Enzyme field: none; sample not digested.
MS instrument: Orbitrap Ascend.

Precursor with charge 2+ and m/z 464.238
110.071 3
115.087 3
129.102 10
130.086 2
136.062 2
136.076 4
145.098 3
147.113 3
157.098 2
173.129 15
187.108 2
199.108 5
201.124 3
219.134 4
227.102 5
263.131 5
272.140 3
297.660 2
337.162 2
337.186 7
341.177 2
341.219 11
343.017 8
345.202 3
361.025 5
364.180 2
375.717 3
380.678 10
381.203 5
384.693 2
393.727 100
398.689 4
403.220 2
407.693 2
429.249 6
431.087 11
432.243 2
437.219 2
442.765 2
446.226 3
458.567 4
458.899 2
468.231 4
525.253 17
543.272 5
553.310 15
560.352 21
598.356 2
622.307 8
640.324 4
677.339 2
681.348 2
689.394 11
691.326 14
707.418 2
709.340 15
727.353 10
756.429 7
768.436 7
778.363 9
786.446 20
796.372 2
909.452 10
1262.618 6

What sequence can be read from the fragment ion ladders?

Neutral mass 926.461 Da (precursor m/z 464.238, 2+).

Stepping through the b ions from the N-terminus, beginning from a proton (1.007):
b? 381.203: +380.196 = a gap, not read here
b? 468.231: +87.028 = S
b? 525.253: +57.022 = G
b? 622.307: +97.054 = P
b? 709.340: +87.033 = S
b? 796.372: +87.032 = S
From the last b ion to the whole peptide (MH+ - H2O): 113.09 = L/I

Reading, N- to C-terminus: [gap 380.196]SGPSSL (unresolved stretches are given as masses). Read L as L or I.

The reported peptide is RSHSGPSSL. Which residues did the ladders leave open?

The gap of 380.196 is RSH, calculated 380.192.
Calculated mass 926.457 Da; observed 926.461 Da.

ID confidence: very high
Peak labels: y2 219.13 | y4 403.22 | b3 381.20 | b4 468.23 | b5 525.25 | b5(2+) 263.13 | b6 622.31 | b7 709.34 | b8 796.37 | b8(2+) 398.69 | y2-H2O 201.12 | b7-H2O 691.33 | b8-H2O 778.36 | a7 681.35 | immonium H 110.07